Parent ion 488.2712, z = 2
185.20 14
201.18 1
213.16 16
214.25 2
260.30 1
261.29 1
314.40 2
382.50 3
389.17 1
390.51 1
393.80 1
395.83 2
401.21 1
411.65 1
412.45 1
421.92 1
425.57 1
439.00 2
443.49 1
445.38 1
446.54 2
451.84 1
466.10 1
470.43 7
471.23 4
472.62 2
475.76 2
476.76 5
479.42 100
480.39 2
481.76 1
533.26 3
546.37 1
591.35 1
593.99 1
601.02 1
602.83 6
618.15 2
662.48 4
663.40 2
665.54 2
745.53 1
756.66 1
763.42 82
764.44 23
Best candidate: VITESDLAK, probability 98%
Modified residues: none | Formula: C42H74N10O16 | Theoretical neutral mass: 974.5284 Da | Cleavages seen: 4 of 8 | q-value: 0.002 | Neutral mass: 974.528 Da | Order taken from the database: V1-I2, D6-K9
Ions assigned: 185.20 = a2; 213.16 = b2; 382.50 = y7^2; 446.54 = y4; 479.42 = precursor-H2O^2; 533.26 = y5; 662.48 = y6; 663.40 = y6 isotope; 763.42 = y7; 764.44 = y7 isotope

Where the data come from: Species listed for the study: Bathymodiolus thermophilus and Bathymodiolus azoricus. Digest: trypsin. Fragment masses are of low resolution, good to about 0.5 m/z.